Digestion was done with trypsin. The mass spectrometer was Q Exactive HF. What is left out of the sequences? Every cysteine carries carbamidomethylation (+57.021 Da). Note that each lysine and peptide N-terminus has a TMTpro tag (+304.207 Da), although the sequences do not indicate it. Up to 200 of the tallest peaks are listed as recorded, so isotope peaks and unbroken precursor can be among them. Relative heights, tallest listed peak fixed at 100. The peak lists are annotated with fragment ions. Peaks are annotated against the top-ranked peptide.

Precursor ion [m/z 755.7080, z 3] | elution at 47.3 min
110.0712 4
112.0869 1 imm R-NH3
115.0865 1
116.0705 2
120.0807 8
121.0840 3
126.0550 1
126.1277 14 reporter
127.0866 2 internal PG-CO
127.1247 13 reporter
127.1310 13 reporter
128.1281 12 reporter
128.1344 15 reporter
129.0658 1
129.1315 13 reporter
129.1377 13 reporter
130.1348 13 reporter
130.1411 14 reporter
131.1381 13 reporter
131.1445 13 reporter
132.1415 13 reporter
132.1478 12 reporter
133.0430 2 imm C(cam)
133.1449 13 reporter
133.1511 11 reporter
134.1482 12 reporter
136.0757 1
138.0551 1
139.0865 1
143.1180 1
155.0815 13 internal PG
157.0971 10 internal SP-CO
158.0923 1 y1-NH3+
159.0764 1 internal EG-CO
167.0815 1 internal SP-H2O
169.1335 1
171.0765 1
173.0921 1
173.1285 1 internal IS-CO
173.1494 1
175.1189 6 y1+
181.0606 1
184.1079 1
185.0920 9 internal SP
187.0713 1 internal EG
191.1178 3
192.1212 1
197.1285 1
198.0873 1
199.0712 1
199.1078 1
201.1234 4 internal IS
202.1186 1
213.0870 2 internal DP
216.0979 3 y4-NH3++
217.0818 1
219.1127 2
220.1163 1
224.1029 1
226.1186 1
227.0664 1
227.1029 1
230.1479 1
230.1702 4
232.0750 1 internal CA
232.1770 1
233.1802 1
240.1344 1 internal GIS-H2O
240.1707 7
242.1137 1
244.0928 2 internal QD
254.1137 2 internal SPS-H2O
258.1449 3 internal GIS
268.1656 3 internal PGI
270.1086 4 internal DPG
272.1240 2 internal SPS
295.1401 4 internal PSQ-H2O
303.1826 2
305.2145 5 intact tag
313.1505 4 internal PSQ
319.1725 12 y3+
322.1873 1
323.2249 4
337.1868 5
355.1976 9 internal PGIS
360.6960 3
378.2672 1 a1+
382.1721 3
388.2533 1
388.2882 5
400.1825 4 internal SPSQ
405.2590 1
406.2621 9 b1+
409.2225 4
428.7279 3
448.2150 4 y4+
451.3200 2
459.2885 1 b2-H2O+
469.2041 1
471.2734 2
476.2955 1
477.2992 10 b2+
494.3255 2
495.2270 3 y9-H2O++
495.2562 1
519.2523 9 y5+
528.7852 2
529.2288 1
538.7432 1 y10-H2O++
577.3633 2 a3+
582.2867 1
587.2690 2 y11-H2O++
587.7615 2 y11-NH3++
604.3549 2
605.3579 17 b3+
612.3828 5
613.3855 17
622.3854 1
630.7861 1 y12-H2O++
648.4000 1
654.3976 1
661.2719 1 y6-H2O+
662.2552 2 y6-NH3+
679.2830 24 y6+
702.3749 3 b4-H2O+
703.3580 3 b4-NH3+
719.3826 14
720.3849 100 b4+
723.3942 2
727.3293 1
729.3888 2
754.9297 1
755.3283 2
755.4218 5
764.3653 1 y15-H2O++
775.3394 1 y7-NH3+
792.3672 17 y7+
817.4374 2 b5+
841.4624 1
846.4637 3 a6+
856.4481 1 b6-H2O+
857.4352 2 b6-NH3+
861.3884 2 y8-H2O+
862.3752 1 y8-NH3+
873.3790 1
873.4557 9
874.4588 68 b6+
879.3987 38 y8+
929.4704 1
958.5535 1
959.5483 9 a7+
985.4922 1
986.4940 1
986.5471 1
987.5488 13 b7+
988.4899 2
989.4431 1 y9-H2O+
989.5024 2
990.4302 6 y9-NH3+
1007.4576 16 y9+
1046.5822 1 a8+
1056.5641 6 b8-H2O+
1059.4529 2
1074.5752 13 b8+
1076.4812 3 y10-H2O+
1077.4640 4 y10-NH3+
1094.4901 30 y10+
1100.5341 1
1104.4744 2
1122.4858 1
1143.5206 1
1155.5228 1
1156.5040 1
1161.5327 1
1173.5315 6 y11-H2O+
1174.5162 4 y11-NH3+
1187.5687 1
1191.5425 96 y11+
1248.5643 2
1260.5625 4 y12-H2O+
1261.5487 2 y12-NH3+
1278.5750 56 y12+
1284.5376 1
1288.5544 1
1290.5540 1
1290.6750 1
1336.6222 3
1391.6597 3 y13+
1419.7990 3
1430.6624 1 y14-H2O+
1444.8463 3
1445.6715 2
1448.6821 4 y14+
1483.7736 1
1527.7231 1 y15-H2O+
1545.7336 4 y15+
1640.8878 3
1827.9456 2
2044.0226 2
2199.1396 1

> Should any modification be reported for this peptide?
No modifications to list.

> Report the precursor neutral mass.
2264.102 Da; that is (m/z − 1.00728) times 3.

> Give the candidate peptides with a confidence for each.
TAQDPGISPSQSLCAEGSR - 99%